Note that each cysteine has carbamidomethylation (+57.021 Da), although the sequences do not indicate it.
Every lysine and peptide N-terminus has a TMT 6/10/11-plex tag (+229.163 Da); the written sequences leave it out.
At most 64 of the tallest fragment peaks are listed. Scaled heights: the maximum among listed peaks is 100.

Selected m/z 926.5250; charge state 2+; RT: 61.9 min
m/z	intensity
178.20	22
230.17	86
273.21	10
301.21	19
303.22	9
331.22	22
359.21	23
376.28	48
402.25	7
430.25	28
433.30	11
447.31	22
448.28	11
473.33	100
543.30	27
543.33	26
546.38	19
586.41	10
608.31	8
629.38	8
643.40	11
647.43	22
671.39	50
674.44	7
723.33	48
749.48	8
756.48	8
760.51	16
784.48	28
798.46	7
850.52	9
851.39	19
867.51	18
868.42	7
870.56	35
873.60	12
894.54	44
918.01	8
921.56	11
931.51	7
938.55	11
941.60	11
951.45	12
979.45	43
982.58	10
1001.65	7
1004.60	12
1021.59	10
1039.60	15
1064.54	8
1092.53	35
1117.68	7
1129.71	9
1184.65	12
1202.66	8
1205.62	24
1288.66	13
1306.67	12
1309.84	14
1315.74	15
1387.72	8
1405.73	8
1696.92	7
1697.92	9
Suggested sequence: AFCDQQLLTVAK [firm, 99%]
Monoisotopic mass: 1851.0330 Da; Precursor mass error: +1.3 ppm; Explained intensity: 43%; Bonds covered: 11 of 11; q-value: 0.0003; Protein match: Glutamyl-tRNA(Gln) amidotransferase subunit A, mitochondrial (Qrsl1, Q9CZN8); Protein positions: 477-488; Precursor neutral mass: 1851.035 Da
Fragment matches: 376.28: y_1 | 447.31: y_2 | 546.38: y_3 | 647.43: y_4 | 760.51: y_5 | 873.60: y_6 | 1001.65: y_7 | 1129.71: y_8 | 301.21: b_1 | 448.28: b_2 | 608.31: b_3 | 723.33: b_4 | 851.39: b_5 | 979.45: b_6 | 1092.53: b_7 | 1205.62: b_8 | 1306.67: b_9 | 1405.73: b_10 | 1288.66: b_9-H2O | 1387.72: b_10-H2O | 273.21: a_1 | 951.45: a_6 | 1064.54: a_7 | 918.01: parent-NH3²⁺ | 230.17: whole tag

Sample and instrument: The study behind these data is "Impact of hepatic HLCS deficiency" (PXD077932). Organism(s): Mus musculus. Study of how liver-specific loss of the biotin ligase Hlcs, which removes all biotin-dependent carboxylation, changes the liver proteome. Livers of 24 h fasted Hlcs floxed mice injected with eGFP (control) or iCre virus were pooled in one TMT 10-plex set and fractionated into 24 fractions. The sample: run type: fraction series; material: liver; genotype: Hlcs floxed; time: 24 h fasted; tmt mix: eGFP-injected control and iCre-injected Hlcs liver knockout; fraction: 9. Proteolysis: trypsin. Acquisition: HCD on Orbitrap Fusion Lumos.